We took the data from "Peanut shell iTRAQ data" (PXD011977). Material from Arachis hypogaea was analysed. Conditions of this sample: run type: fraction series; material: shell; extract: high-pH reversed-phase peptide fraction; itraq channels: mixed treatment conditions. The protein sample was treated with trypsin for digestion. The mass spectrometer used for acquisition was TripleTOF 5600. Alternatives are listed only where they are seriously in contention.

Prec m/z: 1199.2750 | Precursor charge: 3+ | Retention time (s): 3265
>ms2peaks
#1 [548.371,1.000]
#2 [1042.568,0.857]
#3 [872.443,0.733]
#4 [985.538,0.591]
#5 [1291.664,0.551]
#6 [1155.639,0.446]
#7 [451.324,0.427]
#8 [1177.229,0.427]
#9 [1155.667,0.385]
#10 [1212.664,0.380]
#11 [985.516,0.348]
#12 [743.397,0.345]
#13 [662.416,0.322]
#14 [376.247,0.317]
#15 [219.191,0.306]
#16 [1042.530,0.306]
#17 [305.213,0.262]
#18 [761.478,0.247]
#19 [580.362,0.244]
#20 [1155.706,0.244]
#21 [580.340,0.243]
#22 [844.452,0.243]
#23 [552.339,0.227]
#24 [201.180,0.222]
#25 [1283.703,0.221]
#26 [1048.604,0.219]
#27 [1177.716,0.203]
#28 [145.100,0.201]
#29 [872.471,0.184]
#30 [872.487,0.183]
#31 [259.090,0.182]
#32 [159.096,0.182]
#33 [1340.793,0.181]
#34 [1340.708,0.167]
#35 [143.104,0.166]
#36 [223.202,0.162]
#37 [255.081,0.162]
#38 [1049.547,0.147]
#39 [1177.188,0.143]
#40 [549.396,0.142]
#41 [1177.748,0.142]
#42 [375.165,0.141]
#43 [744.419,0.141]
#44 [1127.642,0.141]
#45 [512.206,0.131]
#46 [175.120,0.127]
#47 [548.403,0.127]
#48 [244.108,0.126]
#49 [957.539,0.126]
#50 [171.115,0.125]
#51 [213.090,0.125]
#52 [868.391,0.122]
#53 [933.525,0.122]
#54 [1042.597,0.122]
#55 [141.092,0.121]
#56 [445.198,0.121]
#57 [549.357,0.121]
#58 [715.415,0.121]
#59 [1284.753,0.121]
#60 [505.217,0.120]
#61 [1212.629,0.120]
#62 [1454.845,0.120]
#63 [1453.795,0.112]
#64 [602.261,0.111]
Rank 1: (itraq8)-AGFYEIGIGAGLESMSTNAMGWDGDVNPK(itraq8)
Confidence: 0.99
Mods: an iTRAQ 8-plex tag on the N-terminus and an iTRAQ 8-plex tag on K29 | Formula: C144[13C]14H243N39[15N]2O50S2 | Precursor error: +12.4 ppm | Bonds covered: 17 of 28 | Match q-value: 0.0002 | Residues whose order the peaks leave open: G2-F3, E13-M20, G21-D23, G24-D25
Peak assignments: y1 (451.324), y2 (548.371), y3 (662.416), y4 (761.478), y6 (933.525), y9 (1291.664), b1 (376.247), b3 (580.340), b4 (743.397), b5 (872.443), b6 (985.538), b7 (1042.568), b8 (1155.639), b9 (1212.664), b10 (1283.703), b11 (1340.708), b12 (1453.795), a3 (552.339), a5 (844.452), a6 (957.539), a8 (1127.642), int GW (244.108), intact tag (305.213)